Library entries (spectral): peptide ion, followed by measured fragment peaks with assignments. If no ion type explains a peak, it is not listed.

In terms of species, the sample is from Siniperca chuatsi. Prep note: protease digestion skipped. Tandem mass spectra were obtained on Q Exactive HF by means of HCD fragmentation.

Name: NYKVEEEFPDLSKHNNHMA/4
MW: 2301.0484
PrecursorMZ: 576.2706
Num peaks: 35
102.055 16 immonium E
104.053 7 immonium M
110.072 10 immonium H
120.081 100 immonium F
136.076 13 immonium Y
185.092 6 int PD-CO
201.123 6 int LS
213.087 24 int PD
216.134 3 int SK
221.096 6 y_2
229.118 4 int VE
241.082 5 int EE-H2O
250.119 12 a_2
259.092 5 int EE
278.113 4 b_2
326.171 7 int PDL
358.156 6 y_3
389.183 6 b_3-NH3
413.203 3 int PDLS
421.868 17 y_11 3+
469.718 3 y_8 2+
505.283 4 b_4
526.259 10 y_9 2+
583.772 11 y_10 2+
586.240 3 y_5
623.290 4 y_11-H2O 2+
623.789 8 y_11-NH3 2+
632.299 38 y_11 2+
705.835 4 y_12 2+
723.299 9 y_6
763.363 6 b_6
851.398 3 y_7
874.398 3 b_7-H2O
892.405 11 b_7
938.425 4 y_8
Match confidence: firm, 99%